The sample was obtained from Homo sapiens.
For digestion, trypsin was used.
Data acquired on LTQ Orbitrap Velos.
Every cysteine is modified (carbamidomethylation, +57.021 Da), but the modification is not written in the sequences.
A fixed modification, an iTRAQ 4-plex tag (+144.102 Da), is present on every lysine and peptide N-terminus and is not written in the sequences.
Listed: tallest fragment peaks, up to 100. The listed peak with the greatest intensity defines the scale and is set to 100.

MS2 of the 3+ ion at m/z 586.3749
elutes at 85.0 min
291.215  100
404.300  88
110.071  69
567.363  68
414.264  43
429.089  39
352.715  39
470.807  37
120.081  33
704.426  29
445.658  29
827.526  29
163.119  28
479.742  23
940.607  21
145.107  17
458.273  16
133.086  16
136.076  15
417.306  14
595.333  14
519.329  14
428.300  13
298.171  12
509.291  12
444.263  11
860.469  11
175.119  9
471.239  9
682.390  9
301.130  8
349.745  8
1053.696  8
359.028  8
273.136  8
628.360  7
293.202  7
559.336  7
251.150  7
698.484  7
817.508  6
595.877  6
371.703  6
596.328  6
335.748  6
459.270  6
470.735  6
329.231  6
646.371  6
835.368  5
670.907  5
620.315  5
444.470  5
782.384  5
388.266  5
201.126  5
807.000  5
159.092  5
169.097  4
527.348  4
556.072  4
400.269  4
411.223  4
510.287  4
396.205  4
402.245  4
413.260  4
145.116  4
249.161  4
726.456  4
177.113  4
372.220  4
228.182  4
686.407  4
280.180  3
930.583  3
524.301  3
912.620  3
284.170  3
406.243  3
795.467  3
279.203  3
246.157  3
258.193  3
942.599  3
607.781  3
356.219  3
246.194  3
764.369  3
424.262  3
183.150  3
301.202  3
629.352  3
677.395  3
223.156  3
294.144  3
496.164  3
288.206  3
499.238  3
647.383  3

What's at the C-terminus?
It is lysine (K).

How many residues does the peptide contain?
It has 11 residues.

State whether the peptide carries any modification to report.
No, none to report.

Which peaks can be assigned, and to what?
* 110.07 = imm H
* 136.08 = imm Y
* 169.10 = internal-PA
* 223.16 = internal-LH-CO
* 251.15 = internal-LH
* 273.14 = internal-HY-CO
* 291.22 = y_1
* 293.20 = b_3++
* 301.13 = internal-HY
* 349.75 = b_4++
* 352.72 = y_4++
* 356.22 = internal-LEL
* 404.30 = y_2
* 411.22 = internal-PALE
* 414.26 = b_5++
* 417.31 = b_1
* 470.81 = b_6++
* 527.35 = b_7++
* 567.36 = y_3
* 595.88 = b_8++
* 670.91 = y_10++
* 686.41 = y_4-H2O
* 698.48 = b_4
* 704.43 = y_4
* 817.51 = y_5
* 827.53 = b_5
* 930.58 = y_6
* 940.61 = b_6
* 1053.70 = b_7

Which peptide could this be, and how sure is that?
KPALELLHYLK
How sure: 99%

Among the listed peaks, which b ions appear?
b1, b3, b4, b5, b6, b7 and b8.

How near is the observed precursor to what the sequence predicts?
Referenced to the computed m/z of 586.3732, the error is +3.0 ppm.

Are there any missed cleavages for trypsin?
No.